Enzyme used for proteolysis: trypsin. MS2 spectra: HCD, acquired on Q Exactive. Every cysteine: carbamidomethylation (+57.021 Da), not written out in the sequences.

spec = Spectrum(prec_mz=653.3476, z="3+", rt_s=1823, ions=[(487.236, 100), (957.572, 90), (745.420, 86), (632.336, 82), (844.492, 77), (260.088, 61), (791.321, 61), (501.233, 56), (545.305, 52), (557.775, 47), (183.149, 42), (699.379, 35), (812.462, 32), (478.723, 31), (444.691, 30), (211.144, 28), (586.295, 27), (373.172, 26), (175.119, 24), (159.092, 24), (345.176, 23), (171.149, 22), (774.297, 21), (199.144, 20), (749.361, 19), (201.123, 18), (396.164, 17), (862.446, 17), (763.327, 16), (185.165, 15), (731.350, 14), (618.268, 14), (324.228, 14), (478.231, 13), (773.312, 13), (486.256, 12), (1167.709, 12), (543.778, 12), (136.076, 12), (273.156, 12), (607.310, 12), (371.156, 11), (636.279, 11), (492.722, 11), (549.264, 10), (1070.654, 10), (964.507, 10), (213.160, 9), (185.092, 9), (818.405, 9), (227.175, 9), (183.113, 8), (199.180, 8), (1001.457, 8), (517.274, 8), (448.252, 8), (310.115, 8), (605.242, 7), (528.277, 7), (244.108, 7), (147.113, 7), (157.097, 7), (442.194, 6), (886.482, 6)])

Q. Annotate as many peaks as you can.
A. 175.119 [y1] | 448.252 [y4] | 545.305 [y5] | 273.156 [y5^2] | 632.336 [y6] | 745.420 [y7] | 844.492 [y8] | 957.572 [y9] | 1070.654 [y10] | 1167.709 [y11] | 886.482 [y17^2] | 244.108 [b2] | 791.321 [b7] | 396.164 [b7^2] | 444.691 [b8^2] | 1001.457 [b9] | 501.233 [b9^2] | 557.775 [b10^2] | 607.310 [b11^2] | 528.277 [y5-17] | 773.312 [b7-18] | 763.327 [a7] | 157.097 [int SP-28] | 183.113 [int IS-18] | 183.149 [int PI-28] | 185.092 [int SP] | 185.165 [int IV-28] | 199.180 [int II-28] | 201.123 [int IS] | 211.144 [int PI] | 213.160 [int IV] | 227.175 [int II] | 310.115 [int HGD] | 324.228 [int PII] | 159.092 [imm. W]

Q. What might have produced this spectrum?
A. WGTHGDHPIIVISPSSVR
Posterior probability: 99%
Could also be: nothing close

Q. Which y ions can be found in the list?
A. y1, y4, y5, y6, y7, y8, y9, y10, y11 and y17.

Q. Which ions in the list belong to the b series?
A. b2, b7, b8, b9, b10 and b11.